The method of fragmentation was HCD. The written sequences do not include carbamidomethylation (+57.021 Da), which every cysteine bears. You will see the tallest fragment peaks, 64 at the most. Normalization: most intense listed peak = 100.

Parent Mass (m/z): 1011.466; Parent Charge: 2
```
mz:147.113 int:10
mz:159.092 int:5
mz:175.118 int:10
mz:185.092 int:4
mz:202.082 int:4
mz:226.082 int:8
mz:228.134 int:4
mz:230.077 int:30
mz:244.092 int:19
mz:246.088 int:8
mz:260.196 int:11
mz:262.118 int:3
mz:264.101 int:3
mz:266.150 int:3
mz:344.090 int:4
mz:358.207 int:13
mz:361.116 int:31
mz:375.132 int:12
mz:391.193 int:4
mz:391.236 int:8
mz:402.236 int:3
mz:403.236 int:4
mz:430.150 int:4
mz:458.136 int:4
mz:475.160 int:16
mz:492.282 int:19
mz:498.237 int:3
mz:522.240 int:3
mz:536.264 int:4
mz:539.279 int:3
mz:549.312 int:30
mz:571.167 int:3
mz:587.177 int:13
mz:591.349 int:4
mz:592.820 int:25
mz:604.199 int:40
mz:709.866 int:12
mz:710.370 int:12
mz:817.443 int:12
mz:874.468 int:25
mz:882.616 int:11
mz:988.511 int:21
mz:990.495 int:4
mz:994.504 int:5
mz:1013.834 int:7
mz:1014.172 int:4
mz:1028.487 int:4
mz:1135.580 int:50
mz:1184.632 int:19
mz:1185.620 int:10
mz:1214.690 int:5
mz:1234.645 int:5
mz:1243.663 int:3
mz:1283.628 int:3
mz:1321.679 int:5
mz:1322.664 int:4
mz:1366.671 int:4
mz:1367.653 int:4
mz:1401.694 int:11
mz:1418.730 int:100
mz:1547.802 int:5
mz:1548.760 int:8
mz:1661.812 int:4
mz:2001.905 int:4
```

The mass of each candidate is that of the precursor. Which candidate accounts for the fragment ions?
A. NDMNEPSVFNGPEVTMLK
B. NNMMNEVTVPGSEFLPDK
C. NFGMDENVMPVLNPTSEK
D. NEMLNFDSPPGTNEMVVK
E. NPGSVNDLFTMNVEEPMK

A, sequence NDMNEPSVFNGPEVTMLK.

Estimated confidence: 99%
Assigned peaks: 1418.730 y(13), 1135.580 y(10), 604.199 b(5), 361.116 b(3), 230.077 b(2), 874.468 y(8), 988.511 y(9), 492.282 y(4), 244.092 internal-NE, 475.160 b(4), 587.177 b(5)-NH3, 710.370 y(13)^2+ isotope, 375.132 internal-MNE, 709.866 y(13)^2+, 817.443 y(7), 260.196 y(2), 1401.694 y(13)-NH3, 147.113 y(1), 226.082 internal-NE-H2O, 246.088 internal-MN, 391.236 y(3), 1234.645 y(11), 1321.679 y(12), 1661.812 y(15), 202.082 a(2), 344.090 b(3)-NH3, 591.349 y(5), 185.092 internal-PS, 458.136 b(4)-NH3, 262.118 internal-FN